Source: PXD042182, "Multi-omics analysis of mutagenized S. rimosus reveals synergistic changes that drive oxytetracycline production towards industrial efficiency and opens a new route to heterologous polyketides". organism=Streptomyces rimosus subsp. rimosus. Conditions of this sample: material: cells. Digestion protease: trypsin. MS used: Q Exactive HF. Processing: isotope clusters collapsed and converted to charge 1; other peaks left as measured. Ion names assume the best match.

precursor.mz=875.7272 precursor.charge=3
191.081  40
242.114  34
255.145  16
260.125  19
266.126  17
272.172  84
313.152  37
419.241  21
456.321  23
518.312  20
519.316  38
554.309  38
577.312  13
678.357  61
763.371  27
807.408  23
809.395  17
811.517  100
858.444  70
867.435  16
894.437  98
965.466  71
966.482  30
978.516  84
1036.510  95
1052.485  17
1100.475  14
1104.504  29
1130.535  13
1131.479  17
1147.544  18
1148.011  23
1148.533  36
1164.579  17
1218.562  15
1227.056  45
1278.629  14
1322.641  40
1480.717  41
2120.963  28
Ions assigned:
272.172 → y2 +PR
419.241 → y3 +F
577.312 → y5 +SA
678.357 → y6 +T
807.408 → y7 +E
894.437 → y8 +S
965.466 → y9 +A
1036.510 → y10 +A
1164.579 → y11 +Q
1322.641 → y13 +SA
1480.717 → y15 +SA
809.395 → y16^2+ +H
2120.963 → y21
1104.504 → y22^2+ +S
1148.011 → y23^2+ +S
1227.056 → y25^2+ +SA
260.125 → b3 +TAS
255.145 → y2-NH3
1147.544 → y11-NH3
1218.562 → y12-NH3
1052.485 → y21-NH3^2+
242.114 → b3-H2O
313.152 → b4-H2O
Candidate: TASASSEATSDHSASAQAASETSAFPR - 0.99
PTMs: none; Precursor error: +0.4 ppm; Species: Streptomyces rimosus; Neutral mass: 2624.160 Da; Stretches of unproven order: T1-A2, E7-D11, S13-A14, S15-A16, S23-A24, P26-R27